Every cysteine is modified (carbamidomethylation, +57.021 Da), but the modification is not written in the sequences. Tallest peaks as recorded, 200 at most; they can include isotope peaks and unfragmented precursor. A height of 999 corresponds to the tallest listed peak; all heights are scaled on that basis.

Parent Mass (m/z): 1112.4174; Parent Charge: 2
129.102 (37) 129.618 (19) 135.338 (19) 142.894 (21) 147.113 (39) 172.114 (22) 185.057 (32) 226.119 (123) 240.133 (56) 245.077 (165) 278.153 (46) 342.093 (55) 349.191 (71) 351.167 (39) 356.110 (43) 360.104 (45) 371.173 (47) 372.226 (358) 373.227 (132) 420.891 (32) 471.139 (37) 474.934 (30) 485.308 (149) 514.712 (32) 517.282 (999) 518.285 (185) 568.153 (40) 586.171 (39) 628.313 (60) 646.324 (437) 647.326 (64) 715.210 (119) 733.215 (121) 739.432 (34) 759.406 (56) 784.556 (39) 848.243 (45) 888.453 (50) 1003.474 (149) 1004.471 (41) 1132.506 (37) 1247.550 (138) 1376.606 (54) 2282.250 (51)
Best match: EDDEDEDEDEDEIEPAAMK
Chance of being right: 99%
Other possibilities: none
Calculated mass: 2222.8169 Da
Intensity explained: 72%
From protein: Nucleolin (NCL, P19338)
Protein positions: 158-176
Measured neutral mass: 2222.820 Da
Identified fragments:
147.113: y1
278.153: y2
349.191: y3
517.282: y5
646.324: y6
759.406: y7
888.453: y8
1003.474: y9
1132.506: y10
1247.550: y11
1376.606: y12
245.077: b2
360.104: b3
733.215: b6
848.243: b7
129.102: y1-H2O
628.313: y6-H2O
342.093: b3-H2O
471.139: b4-H2O
586.171: b5-H2O
715.210: b6-H2O
240.133: internal PAA
371.173: internal PAAM
518.285: y5 M+1
647.326: y6 M+1
1004.471: y9 M+1

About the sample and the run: Material from Homo sapiens was analysed. Spectra were acquired by HCD fragmentation.